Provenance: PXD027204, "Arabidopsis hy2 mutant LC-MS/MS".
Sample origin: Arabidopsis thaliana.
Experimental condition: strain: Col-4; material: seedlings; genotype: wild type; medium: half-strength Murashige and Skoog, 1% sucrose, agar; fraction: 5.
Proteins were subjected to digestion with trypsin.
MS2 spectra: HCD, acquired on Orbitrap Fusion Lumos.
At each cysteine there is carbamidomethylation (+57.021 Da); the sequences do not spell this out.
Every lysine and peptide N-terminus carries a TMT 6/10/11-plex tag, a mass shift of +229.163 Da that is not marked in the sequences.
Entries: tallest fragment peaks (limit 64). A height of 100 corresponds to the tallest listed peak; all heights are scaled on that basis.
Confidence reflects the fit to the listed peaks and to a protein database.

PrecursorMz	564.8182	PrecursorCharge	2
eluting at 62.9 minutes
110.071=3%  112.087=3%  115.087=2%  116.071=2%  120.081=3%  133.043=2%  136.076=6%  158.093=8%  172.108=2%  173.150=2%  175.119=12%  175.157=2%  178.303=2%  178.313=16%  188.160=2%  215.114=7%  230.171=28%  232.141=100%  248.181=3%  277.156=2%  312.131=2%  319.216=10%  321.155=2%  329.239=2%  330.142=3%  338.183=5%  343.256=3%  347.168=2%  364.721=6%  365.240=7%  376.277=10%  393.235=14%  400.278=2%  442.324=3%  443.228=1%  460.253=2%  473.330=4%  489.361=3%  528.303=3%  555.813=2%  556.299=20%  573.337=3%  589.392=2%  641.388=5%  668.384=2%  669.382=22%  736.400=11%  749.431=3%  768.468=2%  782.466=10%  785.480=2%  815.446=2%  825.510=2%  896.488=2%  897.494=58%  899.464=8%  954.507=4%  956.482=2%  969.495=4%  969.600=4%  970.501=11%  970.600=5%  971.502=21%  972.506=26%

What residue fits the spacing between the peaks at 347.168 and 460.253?
The distance between the peaks is 113.085, which fits the residue mass of leucine or isoleucine (L/I), 113.084.

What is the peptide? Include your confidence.
YYLLDGR
Chance of being right: 0.99

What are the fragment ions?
[(232.141, "y(2)"), (897.494, "b(5)"), (230.171, "whole tag"), (669.382, "b(3)"), (556.299, "b(2)"), (393.235, "b(1)"), (175.119, "y(1)"), (736.400, "y(6)"), (782.466, "b(4)"), (158.093, "y(1)-NH3"), (215.114, "y(2)-NH3"), (365.240, "a(1)"), (136.076, "imm Y"), (641.388, "a(3)"), (954.507, "b(6)"), (330.142, "y(3)-NH3"), (112.087, "imm R-NH3"), (573.337, "y(5)"), (528.303, "a(2)"), (460.253, "y(4)"), (347.168, "y(3)"), (277.156, "int YL"), (555.813, "prec-H2O 2+"), (443.228, "y(4)-NH3")]

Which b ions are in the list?
b1, b2, b3, b4, b5 and b6.